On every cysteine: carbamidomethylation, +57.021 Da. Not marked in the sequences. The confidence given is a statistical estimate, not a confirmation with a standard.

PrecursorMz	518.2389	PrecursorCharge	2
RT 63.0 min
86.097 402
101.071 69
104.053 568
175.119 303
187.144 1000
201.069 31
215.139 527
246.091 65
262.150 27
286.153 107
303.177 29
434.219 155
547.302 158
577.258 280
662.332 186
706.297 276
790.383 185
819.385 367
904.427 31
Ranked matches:
1. MNQDLMQR - almost certain
PTMs: none | Formula: C40H70N14O14S2 | Matched intensity: 47% | Backbone bonds with an ion: 7 of 7 | Residues the ladder does not order: none
Identified fragments: 175.119 [y1+], 303.177 [y2+], 434.219 [y3+], 547.302 [y4+], 662.332 [y5+], 790.383 [y6+], 904.427 [y7+], 246.091 [b2+], 286.153 [y2-NH3+], 86.097 [imm. L/I], 101.071 [imm. Q], 104.053 [imm. M]

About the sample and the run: Derived from Pseudomonas putida KT2440. Sample details: strain: PaW85 (KT2440 isogenic); material: whole cells; genotype: wild type; medium: M9 glucose + casamino acids; time: mid-log phase. The digesting enzyme was trypsin. Note that the instrument was LTQ Orbitrap XL.